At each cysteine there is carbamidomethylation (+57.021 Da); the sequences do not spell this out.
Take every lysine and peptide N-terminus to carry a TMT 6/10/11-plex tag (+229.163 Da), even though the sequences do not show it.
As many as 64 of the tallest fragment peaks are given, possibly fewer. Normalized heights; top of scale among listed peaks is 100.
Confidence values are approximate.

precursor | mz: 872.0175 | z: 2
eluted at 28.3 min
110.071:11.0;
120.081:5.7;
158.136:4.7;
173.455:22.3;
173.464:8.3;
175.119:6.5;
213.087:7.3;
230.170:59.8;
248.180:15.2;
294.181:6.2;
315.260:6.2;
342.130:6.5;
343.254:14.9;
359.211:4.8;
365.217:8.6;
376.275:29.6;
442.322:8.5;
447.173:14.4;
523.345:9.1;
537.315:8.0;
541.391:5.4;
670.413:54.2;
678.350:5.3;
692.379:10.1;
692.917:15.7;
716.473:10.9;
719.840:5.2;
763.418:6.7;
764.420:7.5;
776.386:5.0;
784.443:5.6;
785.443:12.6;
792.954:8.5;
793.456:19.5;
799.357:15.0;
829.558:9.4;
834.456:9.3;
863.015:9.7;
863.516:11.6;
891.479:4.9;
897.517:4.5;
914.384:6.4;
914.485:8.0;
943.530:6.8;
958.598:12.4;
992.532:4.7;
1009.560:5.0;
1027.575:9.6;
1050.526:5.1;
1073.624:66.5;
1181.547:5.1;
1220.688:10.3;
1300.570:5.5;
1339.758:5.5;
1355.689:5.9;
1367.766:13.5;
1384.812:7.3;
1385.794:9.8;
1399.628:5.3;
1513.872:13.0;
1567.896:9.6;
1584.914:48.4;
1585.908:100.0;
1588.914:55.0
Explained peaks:
| m/z | ion |
|---|---|
| 120.081 | Imm-F |
| 230.170 | cleaved tag |
| 359.211 | b1 |
| 376.275 | y1 |
| 523.345 | y2 |
| 537.315 | b5²⁺ |
| 670.413 | y3 |
| 692.917 | y7²⁺ |
| 716.473 | b2 |
| 785.443 | y4 |
| 829.558 | b3 |
| 863.015 | precursor-H2O²⁺ |
| 863.516 | precursor-NH3²⁺ |
| 914.485 | y5 |
| 958.598 | b4 |
| 1009.560 | y6-H2O |
| 1027.575 | y6 |
| 1073.624 | b5 |
| 1220.688 | b6 |
| 1367.766 | b7 |
| 1384.812 | y7 |
ID: EKLEDFFK
ID confidence: firm, 99%
Modifications: only the fixed ones
Elemental formula: C74[13C]12H134N13[15N]3O21
Calculated mass: 1742.0223 Da
Error: -1.1 ppm
Intensity explained: 41%
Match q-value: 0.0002

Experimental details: Sample from Homo sapiens. Sample conditions: material: sperm from semen; clinical group: normal. The digestion used trypsin. These are HCD spectra acquired on Orbitrap Fusion.